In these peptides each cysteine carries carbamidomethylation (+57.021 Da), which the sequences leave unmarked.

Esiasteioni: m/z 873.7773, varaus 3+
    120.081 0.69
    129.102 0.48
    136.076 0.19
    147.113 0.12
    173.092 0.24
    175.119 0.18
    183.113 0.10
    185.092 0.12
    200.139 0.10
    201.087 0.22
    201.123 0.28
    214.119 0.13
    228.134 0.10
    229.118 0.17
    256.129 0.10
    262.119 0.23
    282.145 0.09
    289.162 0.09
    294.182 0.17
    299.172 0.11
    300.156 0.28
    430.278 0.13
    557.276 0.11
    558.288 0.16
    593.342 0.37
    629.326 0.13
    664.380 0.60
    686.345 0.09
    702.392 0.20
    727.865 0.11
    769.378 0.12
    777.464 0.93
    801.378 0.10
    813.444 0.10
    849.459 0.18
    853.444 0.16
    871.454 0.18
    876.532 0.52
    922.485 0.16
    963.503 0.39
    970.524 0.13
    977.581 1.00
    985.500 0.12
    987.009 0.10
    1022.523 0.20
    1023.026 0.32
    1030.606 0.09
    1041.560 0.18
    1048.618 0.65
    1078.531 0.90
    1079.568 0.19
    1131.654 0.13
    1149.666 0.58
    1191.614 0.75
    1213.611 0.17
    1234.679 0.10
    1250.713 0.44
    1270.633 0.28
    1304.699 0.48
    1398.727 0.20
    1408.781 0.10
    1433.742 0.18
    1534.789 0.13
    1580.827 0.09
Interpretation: no confident match

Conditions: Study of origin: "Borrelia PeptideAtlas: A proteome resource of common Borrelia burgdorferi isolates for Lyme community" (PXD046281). Organism of origin: Borreliella burgdorferi. Sample details: run type: fraction series; strain: B31-5A4; extract: total proteome, high pH reversed-phase fractionation; fraction: fraction 6.